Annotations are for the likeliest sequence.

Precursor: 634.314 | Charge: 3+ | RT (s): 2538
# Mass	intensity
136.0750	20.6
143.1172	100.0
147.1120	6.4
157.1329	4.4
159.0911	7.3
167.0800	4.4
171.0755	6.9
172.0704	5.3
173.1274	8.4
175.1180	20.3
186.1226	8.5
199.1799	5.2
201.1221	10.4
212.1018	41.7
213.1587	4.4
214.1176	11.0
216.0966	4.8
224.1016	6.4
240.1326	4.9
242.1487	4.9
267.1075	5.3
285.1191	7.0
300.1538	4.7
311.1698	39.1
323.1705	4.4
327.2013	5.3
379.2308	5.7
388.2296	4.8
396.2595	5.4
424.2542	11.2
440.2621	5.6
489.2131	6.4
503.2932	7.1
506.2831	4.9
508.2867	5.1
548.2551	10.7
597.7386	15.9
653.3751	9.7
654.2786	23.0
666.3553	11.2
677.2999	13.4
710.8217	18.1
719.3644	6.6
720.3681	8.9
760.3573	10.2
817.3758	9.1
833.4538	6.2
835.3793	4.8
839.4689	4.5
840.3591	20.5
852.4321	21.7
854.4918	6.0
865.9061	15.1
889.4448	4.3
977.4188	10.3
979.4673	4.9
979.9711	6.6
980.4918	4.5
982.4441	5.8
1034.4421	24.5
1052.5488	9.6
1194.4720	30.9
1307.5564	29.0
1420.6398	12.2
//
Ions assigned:
  175.1180 y1
  388.2296 y4
  548.2551 y5
  677.2999 y6
  840.3591 y7
  977.4188 y8
  489.2131 y8(2+)
  1034.4421 y9
  1194.4720 y10
  597.7386 y10(2+)
  1307.5564 y11
  654.2786 y11(2+)
  1420.6398 y12
  710.8217 y12(2+)
  760.3573 y13(2+)
  817.3758 y14(2+)
  865.9061 y15(2+)
  143.1172 a1
  186.1226 internal NV-28
  212.1018 internal PN
  213.1587 internal VI
  214.1176 internal NV
  311.1698 internal PNV
  327.2013 internal NVI
  424.2542 internal PNVI
  136.0750 immonium Y
Assignment: [Carbamidomethyl]-IPNVILC[Carbamidomethyl]GHYEC[Carbamidomethyl]GGVR, more likely than not
Neutral mass: 1899.920 Da

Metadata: Biological source: Phaeodactylum tricornutum. Sample details: material: cells. The enzyme used for digestion was trypsin. Mass spectrometer: Q Exactive Plus.